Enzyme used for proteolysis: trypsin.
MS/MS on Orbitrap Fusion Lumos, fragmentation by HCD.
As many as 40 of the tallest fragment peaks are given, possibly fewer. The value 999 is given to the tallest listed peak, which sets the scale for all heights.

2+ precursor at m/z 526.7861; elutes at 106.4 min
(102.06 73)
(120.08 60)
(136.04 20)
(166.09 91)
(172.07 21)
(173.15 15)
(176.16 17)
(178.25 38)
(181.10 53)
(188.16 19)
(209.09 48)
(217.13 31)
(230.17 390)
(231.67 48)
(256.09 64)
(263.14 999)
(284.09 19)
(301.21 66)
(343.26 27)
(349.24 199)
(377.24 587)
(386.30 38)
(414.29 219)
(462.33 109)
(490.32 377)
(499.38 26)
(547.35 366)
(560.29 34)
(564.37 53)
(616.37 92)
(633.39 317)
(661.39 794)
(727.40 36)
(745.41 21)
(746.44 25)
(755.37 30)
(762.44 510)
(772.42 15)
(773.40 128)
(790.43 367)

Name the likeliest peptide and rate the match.
1. [+229.1629]-FIGNEPF (almost certain, 99%)

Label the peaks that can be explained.
102.06  immonium E
120.08  immonium F
166.09  y1
172.07  int GN
230.17  tag ion
263.14  y2
349.24  a1
377.24  b1
462.33  a2
490.32  b2
547.35  b3
633.39  a4
661.39  b4
762.44  a5
772.42  b5-H2O
773.40  b5-NH3
790.43  b5

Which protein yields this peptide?
UTP--glucose-1-phosphate uridylyltransferase (Dhaf_4514, B8FWL7), residues 122 to 128.

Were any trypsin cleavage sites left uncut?
Zero missed sites.

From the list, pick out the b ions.
b1, b2, b3, b4 and b5.